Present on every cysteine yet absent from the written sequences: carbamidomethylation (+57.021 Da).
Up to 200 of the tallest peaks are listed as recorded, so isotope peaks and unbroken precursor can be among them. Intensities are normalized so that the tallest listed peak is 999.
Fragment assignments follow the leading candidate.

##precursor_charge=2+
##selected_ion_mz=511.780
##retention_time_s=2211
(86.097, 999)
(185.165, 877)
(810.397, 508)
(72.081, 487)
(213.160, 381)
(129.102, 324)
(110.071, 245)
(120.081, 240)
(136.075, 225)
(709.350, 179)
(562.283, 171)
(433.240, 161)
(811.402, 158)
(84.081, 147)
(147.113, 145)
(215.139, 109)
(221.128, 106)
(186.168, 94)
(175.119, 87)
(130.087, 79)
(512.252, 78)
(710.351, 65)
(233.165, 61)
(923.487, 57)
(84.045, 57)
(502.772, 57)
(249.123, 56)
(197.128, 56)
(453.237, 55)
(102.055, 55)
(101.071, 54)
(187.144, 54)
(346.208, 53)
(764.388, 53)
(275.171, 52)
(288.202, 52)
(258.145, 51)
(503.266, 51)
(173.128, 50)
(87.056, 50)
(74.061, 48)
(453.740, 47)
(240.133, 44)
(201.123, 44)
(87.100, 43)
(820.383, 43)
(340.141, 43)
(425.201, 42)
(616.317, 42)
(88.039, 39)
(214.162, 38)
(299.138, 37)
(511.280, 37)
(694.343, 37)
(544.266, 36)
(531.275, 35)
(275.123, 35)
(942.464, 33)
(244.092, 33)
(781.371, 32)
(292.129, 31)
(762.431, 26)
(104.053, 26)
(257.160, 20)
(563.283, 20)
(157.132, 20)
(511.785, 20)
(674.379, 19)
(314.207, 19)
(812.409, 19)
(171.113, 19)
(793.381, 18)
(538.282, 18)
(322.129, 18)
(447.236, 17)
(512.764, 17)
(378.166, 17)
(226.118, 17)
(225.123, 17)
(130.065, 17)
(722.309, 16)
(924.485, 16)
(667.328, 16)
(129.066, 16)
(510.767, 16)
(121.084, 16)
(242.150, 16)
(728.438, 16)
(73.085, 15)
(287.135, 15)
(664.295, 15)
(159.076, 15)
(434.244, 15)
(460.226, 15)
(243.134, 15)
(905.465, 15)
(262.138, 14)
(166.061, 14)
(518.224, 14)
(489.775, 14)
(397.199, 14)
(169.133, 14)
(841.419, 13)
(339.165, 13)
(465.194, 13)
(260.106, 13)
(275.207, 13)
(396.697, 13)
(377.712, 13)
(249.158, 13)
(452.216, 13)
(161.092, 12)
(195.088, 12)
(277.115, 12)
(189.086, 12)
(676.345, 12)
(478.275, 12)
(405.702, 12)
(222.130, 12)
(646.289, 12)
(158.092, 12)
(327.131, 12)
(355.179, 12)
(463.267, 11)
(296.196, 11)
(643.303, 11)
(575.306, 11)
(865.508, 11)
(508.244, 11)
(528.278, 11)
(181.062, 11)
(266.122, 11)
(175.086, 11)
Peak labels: 147.113 (y1 +K); 275.171 (y2 +Q); 346.208 (y3 +A); 433.240 (y4 +S); 562.283 (y5 +E); 709.350 (y6 +F); 355.179 (y6(2+)); 810.397 (y7 +T); 405.702 (y7(2+)); 923.487 (y8 +L); 213.160 (b2 +VL); 314.207 (b3 +T); 129.102 (y1-18); 130.087 (y1-17); 257.160 (y2-18); 258.145 (y2-17); 544.266 (y5-18); 396.697 (y7-18(2+)); 905.465 (y8-18); 453.237 (y8-18(2+)); 296.196 (b3-18); 185.165 (a2); 502.772 (precursor-18(2+)); 503.266 (precursor-17(2+)); 159.076 (internal SA); 187.144 (internal LT-28); 197.128 (internal LT-18); 215.139 (internal LT); 221.128 (internal TF-28); 249.123 (internal TF); 287.135 (internal SAQ); 378.166 (internal TFE); 465.194 (internal TFES); 72.081 (imm V); 74.061 (imm T); 84.045 (imm E-18); 84.081 (imm K-17); 86.097 (imm L/I); 101.071 (imm Q); 102.055 (imm E); 120.081 (imm F); 73.085 (imm V 13C); 87.100 (imm L/I 13C); 121.084 (imm F 13C); 186.168 (a2 13C); 214.162 (b2 13C); 222.130 (internal TF-28 13C); 434.244 (y4 13C); 453.740 (y8-18(2+) 13C); 563.283 (y5 13C); 710.351 (y6 13C); 811.402 (y7 13C); 812.409 (y7 13C2); 924.485 (y8 13C)
Top hit: VLTFESAQK (firm, 99%)
PTMs: none | Calculated monoisotopic mass: 1021.5444 Da | Backbone bonds with an ion: 8 of 8 | Source protein: Transaldolase (100115508, A0A7M7H4K4) | Residues: 301-309 | Taxon: Nasonia vitripennis | Order not fixed by the main ion series: none

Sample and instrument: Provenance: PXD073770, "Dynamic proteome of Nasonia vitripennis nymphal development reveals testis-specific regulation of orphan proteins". The specimen is from Nasonia vitripennis. The proteins had been digested by trypsin. The instrument used was Q Exactive HF.